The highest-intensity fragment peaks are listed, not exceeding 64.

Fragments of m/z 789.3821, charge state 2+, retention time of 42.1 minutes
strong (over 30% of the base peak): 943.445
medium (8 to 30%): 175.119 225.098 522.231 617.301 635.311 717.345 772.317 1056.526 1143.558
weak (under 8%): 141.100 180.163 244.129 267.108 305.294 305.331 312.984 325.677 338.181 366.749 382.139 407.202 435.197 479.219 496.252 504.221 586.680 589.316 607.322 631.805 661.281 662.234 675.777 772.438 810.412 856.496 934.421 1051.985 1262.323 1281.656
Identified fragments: y1 175.119; y6 717.345; y8 943.445; y9 1056.526; y10 1143.558; b4 435.197; b5 522.231; b6 635.311; y11-H2O(2+) 631.805; b5-H2O 504.221; b6-H2O 617.301; a2 141.100; a4 407.202; int. HS 225.098; int. EH 267.108; int. HSI 338.181
Interpretation: APEHSIPEPTQTDR (confidence 90%)
Molecular formula: C66H104N20O25; Theoretical neutral mass: 1576.7481 Da; Precursor error: +0.9 ppm; Share of listed intensity explained: 70%; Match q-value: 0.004; Order not shown by the fragments: A1-H4, P7-E8, P9-D13

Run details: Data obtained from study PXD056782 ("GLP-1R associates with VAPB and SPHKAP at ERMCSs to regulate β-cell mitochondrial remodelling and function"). organism=Rattus norvegicus. The sample: material: beta cell line (insulinoma cells); extract: anti-FLAG co-immunoprecipitate, on-bead tryptic digest. enzyme=trypsin. Instrument = Q Exactive; fragmentation = HCD.